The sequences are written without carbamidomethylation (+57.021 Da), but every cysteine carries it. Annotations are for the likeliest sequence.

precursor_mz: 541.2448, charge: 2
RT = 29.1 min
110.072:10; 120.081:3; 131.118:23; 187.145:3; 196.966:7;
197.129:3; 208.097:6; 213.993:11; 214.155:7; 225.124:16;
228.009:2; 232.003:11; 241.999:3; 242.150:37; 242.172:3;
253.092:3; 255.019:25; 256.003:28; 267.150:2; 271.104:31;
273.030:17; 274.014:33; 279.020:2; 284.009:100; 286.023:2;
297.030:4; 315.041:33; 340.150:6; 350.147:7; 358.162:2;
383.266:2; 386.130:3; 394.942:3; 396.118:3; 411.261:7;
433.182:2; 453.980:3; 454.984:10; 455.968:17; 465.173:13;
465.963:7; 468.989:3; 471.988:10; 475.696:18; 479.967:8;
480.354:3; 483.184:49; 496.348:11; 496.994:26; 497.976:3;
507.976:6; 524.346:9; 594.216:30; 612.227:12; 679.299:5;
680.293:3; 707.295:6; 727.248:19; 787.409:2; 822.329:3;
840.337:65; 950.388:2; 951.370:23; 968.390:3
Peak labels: y(2) +HD 271.104 | y(3) +D 386.130 | y(4) +P 483.184 | y(5) +E 612.227 | y(6) +D 727.248 | y(7) +L 840.337 | y(8) +Q 968.390 | b(2) +IQ 242.150 | y(2)-18 253.092 | y(4)-18 465.173 | y(5)-18 594.216 | y(7)-18 822.329 | y(8)-18 950.388 | y(8)-17 951.370 | y(8)-18^2 475.696 | b(2)-17 225.124 | a(2) 214.155 | int. LDE-18 340.150 | int. PDH 350.147 | int. LDE 358.162 | immonium H 110.072
Plausible peptides: {"IQLDEPDHD": "99%"}
Monoisotopic mass: 1080.4724 Da
Precursor error: +2.5 ppm
Explained intensity: 43%
Taxon: Homo sapiens
Precursor neutral mass: 1080.475 Da
Residues the ladder does not order: H8-D9

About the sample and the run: Sample organism: Homo sapiens. The technique used to fragment the peptides was HCD.